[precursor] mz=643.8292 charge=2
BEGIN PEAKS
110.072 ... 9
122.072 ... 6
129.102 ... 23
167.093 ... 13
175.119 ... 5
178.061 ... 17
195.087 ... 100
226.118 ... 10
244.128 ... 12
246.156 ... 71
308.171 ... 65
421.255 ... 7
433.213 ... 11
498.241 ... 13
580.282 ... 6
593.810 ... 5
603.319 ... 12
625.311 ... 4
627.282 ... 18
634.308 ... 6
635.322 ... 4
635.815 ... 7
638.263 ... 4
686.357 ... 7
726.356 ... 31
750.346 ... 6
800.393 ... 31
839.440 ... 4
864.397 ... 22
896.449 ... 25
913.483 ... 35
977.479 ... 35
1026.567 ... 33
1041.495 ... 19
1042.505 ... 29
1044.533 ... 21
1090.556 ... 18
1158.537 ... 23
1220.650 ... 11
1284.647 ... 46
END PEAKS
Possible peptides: {"KDFGLVEHDAR": 0.99}
Calculated monoisotopic mass: 1285.6415 Da | Matched intensity: 29% | Bonds covered: 9 of 10 | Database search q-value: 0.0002 | Order not fixed by the main ion series: H8-D9
Peak assignments:
m/z 110.072: imm H
m/z 175.119: y1
m/z 226.118: b2-H2O
m/z 244.128: b2
m/z 246.156: y2
m/z 498.241: y4
m/z 627.282: y5
m/z 635.322: p-NH3^2+
m/z 726.356: y6
m/z 839.440: y7
m/z 896.449: y8
m/z 1041.495: b9
m/z 1158.537: y10
Likely interfering peptide: GHILNM[Oxidation]GIGGSGR (2+), giving b2 195.087, b3 308.171, b4 421.255, y5 433.213, y7 603.319, y9 864.397, y10 977.479

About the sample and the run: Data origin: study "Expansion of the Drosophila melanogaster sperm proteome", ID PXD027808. Sample organism: Drosophila melanogaster. The sample: strain: w1118; material: sperm from seminal vesicles; time: 7 days old; medium: cornmeal medium. Enzymatic digestion was performed using trypsin. Instrument | Q Exactive.